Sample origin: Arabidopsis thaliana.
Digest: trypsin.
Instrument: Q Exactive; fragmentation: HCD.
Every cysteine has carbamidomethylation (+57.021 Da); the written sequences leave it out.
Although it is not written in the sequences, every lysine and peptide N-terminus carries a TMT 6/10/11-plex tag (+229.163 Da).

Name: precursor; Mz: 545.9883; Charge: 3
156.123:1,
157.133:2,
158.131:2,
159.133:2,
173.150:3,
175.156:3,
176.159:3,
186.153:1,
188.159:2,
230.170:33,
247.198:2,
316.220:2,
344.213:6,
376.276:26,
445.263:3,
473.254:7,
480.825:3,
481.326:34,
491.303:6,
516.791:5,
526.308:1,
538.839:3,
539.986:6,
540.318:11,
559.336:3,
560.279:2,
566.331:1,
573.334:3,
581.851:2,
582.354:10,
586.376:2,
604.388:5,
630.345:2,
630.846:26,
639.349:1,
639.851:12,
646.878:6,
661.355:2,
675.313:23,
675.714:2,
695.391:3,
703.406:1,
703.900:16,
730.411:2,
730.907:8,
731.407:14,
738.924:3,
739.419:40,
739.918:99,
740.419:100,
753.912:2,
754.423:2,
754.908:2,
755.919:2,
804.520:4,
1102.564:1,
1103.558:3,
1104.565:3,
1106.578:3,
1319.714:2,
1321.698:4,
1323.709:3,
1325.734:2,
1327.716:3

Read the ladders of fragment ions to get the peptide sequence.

Precursor at m/z 545.9883 and 3+, hence neutral mass 1634.943 Da.

We read the y series from the C-terminus, starting from water plus a proton (19.018):
y1 376.276: +357.258 = K(+229.16)
y2 491.303: +115.027 = D
y3 604.388: +113.085 = L/I
End of the y ladder to MH+: 1031.56 = an unresolved gap

The b ions, taken from the N-terminus, build up from a proton (1.007):
b1 344.213: +343.206 = N with the terminal +229.16
b2 473.254: +129.041 = E
b3 560.279: +87.025 = S
b4 675.313: +115.034 = D

b 675.313 plus y 604.388 differs from the neutral mass plus two protons by 357.26 = K(+229.16)

Result: NESDKLDK, 1634.945 Da (calculated). The steps do not tell L from I, so the letters chosen there are not shown by the ladders.

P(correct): 0.99
Peak annotations: 230.170 (tag ion), 316.220 (a1), 344.213 (b1), 376.276 (y1), 445.263 (a2), 473.254 (b2), 481.326 (y4^2), 491.303 (y2), 516.791 (b5^2), 538.839 (y5^2), 539.986 (p-18^3), 540.318 (p-17^3), 560.279 (b3), 573.334 (b6^2), 582.354 (y6^2), 586.376 (y3-18), 604.388 (y3), 630.846 (b7^2), 646.878 (y7^2), 675.313 (b4)